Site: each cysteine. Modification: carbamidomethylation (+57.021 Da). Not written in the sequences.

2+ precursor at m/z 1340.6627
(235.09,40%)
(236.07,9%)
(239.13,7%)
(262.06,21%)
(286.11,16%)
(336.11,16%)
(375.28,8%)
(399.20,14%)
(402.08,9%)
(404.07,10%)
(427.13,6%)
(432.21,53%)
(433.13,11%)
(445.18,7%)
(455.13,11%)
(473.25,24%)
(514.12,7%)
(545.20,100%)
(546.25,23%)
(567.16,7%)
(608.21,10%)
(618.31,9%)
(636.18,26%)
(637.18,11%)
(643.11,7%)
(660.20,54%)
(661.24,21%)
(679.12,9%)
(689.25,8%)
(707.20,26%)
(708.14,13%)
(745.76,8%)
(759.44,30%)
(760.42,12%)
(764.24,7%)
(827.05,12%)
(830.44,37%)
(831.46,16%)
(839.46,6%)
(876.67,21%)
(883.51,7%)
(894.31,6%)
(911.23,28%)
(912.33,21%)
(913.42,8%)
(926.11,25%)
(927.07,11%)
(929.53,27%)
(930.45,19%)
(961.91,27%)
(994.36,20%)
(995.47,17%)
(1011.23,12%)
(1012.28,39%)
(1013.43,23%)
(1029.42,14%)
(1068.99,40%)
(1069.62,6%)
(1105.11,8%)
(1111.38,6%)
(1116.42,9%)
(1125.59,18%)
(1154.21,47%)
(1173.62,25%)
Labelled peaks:
y2	262.06
y3	375.28
y4	432.21
y5	545.20
y6	660.20
y7	759.44
y8	830.44
y9	929.53
b2	235.09
b3	336.11
b4	473.25
b5	636.18
b6	707.20
b7	764.24
b8	911.23
b9	1012.28
b16^2	926.11
y6-17	643.11
b4-18	455.13
b5-18	618.31
b6-18	689.25
b8-17	894.31
b9-18	994.36
a4	445.18
a5	608.21
a8	883.51
y4+i	433.13
y5+i	546.25
b5+i	637.18
y6+i	661.24
b6+i	708.14
y7+i	760.42
y8+i	831.46
b8+i	912.33
y9+i	930.45
b9+i	1013.43
Leading candidate: PHTHYAGFTPEHNYVVAVDLGIDK
Match confidence: confident
Competing matches: none
Modified residues: none; Molecular formula: C123H178N32O36; Precursor mass error: +1.0 ppm; Bonds covered: 16 of 23; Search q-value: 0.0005; Source protein: 6-phosphogluconolactonase (pgl, O34499); Location: 146-169; Species: Bacillus subtilis; Observed mass: 2679.311 Da; Stretches of unproven order: P1-H2, P10-V15, D23-K24

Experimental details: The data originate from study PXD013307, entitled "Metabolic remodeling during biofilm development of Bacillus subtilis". Sample: Bacillus subtilis subsp. subtilis NCIB 3610 = ATCC 6051 = DSM 10. Sample conditions: strain: NCIB 3610; material: pellicle biofilm cells; time: 32 h. The sample was digested using trypsin. Fragmentation mode: HCD. The fragment scans are low resolution (about ±0.5 m/z).